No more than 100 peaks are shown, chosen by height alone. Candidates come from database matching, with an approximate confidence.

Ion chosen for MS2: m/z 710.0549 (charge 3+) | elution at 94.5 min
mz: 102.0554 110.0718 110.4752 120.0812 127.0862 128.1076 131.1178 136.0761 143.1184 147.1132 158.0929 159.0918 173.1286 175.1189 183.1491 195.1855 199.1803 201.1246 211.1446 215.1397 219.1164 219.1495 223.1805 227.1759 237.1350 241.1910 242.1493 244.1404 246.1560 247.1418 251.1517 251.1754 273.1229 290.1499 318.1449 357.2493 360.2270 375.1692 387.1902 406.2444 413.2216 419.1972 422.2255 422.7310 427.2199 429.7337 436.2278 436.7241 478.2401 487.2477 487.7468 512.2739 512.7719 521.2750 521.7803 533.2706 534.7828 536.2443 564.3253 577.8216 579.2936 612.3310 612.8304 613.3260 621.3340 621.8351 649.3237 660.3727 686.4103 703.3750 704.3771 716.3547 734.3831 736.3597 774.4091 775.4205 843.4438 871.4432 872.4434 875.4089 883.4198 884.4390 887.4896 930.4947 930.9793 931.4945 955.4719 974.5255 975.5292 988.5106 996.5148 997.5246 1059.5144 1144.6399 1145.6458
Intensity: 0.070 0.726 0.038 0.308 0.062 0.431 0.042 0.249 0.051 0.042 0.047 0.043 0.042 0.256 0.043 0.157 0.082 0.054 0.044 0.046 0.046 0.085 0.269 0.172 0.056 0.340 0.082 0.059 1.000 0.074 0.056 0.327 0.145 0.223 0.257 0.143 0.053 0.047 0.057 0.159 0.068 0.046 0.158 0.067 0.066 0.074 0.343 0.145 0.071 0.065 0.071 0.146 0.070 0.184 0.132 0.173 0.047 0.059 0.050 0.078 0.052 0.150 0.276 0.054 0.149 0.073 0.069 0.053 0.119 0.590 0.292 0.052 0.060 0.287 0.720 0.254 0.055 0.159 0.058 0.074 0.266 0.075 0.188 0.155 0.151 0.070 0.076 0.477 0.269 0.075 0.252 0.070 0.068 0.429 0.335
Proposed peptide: [+42.0106]-ILHVDNHIGISIAGLTADAR
Estimated confidence: moderate
Precursor neutral mass: 2127.143 Da
Annotated peaks: imm(H) (110.0718), a1 (128.1076), y1-NH3 (158.0929), int IS-CO (173.1286), y1 (175.1189), int IS (201.1246), int LT (215.1397), int HV (237.1350), a2 (241.1910), int IAG (242.1493), y2 (246.1560), int LH (251.1517), b2-H2O (251.1754), b3 (406.2444), b7-H2O^2+ (427.2199), b7^2+ (436.2278), b9-H2O^2+ (512.2739), b9-H2O^2+ isotope (512.7719), b9^2+ (521.2750), b9^2+ isotope (521.7803), y5 (533.2706), b10^2+ (577.8216), b11-H2O^2+ (612.3310), b11-NH3^2+ (612.8304), b11^2+ (621.3340), b11^2+ isotope (621.8351), y7 (703.3750), y7 isotope (704.3771), b6 (734.3831), y8 (774.4091), a7 (843.4438), b7 (871.4432), b7 isotope (872.4434), y9 (887.4896), y18^2+ (930.4947), y10 (974.5255), y10 isotope (975.5292), y12 (1144.6399), y12 isotope (1145.6458)

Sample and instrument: Taxonomy: Homo sapiens. The study screens for proteins that interact with the proteasome in human HCT116 cells. Cells with an endogenous PSMD6-EGFP-3xFLAG knock-in and untagged wild-type cells were formaldehyde cross-linked, and proteasome complexes were affinity-purified with anti-FLAG beads for LC-MS/MS, with wild type as the background control. The proteins underwent trypsin digestion. Which instrument and fragmentation? Q Exactive and HCD.